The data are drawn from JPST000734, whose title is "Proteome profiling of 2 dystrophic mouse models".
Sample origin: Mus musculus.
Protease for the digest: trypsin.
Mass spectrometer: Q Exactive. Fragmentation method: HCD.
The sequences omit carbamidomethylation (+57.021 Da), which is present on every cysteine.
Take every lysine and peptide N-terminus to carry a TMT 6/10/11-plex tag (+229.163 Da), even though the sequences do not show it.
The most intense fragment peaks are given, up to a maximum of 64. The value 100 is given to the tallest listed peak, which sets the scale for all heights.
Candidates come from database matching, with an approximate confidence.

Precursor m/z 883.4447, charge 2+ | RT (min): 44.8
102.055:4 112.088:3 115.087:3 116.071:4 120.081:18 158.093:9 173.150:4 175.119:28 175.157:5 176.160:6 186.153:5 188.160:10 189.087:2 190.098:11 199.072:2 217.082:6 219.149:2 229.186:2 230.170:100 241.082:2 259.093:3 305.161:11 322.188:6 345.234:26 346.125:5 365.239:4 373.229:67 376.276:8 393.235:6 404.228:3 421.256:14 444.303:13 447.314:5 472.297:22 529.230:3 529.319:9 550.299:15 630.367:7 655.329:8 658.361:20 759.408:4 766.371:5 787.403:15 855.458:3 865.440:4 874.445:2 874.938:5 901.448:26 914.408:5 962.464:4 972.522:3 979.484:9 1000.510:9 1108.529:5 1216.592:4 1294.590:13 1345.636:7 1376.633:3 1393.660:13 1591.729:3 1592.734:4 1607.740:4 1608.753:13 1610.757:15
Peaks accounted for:
175.119  y1
322.188  y2
421.256  y3
550.299  y4
766.371  y6
865.440  y7
979.484  y8
1108.529  y9
1294.590  y11
1393.660  y12
373.229  b1
472.297  b2
529.319  b3
658.361  b4
787.403  b5
901.448  b6
1000.510  b7
1216.592  b9
1345.636  b10
158.093  y1-17
305.161  y2-17
404.228  y3-17
962.464  y8-17
1376.633  y12-17
345.234  a1
444.303  a2
630.367  a4
759.408  a5
972.522  a7
874.445  p-18(2+)
874.938  p-17(2+)
189.087  SE-28 internal
199.072  SE-18 internal
217.082  SE internal
241.082  EE-18 internal
259.093  EE internal
346.125  SEE internal
102.055  imm E
112.088  imm R-17
120.081  imm F
230.170  intact tag
Best match: E(+14.02)VGEENVSEEVFR - 90%
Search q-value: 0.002; Order not shown by the fragments: S8-E9